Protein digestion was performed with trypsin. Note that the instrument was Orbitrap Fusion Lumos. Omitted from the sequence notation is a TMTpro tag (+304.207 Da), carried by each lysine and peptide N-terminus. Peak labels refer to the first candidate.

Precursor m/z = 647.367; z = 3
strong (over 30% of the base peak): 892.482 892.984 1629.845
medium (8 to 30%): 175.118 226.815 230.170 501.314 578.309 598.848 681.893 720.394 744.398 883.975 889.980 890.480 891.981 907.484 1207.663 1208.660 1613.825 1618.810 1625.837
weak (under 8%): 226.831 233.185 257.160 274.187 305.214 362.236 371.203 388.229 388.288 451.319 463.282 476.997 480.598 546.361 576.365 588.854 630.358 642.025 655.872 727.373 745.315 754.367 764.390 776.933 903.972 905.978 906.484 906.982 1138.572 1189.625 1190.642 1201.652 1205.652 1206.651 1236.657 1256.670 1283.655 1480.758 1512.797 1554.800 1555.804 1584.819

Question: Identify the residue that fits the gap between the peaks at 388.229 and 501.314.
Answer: Observed 113.085, residue mass 113.084, matched to leucine or isoleucine (L/I).

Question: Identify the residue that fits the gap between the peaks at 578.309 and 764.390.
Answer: Delta = 186.081; match: tryptophan (W) (residue mass 186.079).

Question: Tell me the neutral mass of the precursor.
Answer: M = (m/z − 1.00728) × 3 = 1939.079 Da.

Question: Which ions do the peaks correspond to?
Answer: 175.118 [y1], 257.160 [y2-17], 274.187 [y2], 305.214 [cleaved tag], 362.236 [b1], 371.203 [y3-17], 388.229 [y3], 463.282 [b2], 501.314 [y4], 578.309 [b3], 588.854 [y7(2+)], 598.848 [b5(2+)], 630.358 [y5], 655.872 [b6(2+)], 681.893 [y8(2+)], 720.394 [b7(2+)], 727.373 [y6-17], 744.398 [y6], 764.390 [b4], 776.933 [b8(2+)]

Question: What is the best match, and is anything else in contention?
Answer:
#1 GTDWKNEINVR | 0.99

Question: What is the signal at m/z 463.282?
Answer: m/z 463.282 is identified as b2, representing the first 2 residues (GT), charge 1+.